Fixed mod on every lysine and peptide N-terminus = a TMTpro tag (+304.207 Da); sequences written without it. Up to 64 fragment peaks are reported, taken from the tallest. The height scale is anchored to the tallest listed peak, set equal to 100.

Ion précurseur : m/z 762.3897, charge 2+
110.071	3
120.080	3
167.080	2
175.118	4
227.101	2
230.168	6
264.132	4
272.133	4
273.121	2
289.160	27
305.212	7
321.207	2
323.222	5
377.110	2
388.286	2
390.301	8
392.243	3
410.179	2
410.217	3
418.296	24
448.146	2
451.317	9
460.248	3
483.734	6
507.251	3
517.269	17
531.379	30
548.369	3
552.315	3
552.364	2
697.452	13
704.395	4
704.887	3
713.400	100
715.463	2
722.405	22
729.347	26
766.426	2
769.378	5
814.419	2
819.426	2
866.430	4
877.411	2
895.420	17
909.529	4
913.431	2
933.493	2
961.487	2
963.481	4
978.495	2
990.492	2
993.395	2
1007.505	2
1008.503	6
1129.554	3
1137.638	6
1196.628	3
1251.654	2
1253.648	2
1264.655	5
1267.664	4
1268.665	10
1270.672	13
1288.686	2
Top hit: ILPS[+79.9663]PDLDNR
Match probability: 0.99
Mods: phosphorylation on S4
Precursor mass error: -4.5 ppm
Intensity explained: 63%
Bond coverage: 6 of 9
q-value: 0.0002
Observed mass: 1522.765 Da
Order taken from the database: P3-S4, P5-D6, L7-D8
Ion assignments: y1 at 175.118 | y2 at 289.160 | y4 at 517.269 | y6 at 729.347 | y8 at 993.395 | b1 at 418.296 | b2 at 531.379 | b6 at 1007.505 | y2-NH3 at 272.133 | y8-H3PO4 at 895.420 | y9-H3PO4 at 1008.503 | b4-H3PO4 at 697.452 | b6-H3PO4 at 909.529 | b8-H3PO4 at 1137.638 | a1 at 390.301 | precursor-H3PO4++ at 713.400 | tag ion at 305.212

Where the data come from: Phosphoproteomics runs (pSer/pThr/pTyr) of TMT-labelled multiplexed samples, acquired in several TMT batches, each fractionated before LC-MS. The sample: fraction: 7. The peptides result from digestion with trypsin. Fragmentation was carried out by HCD.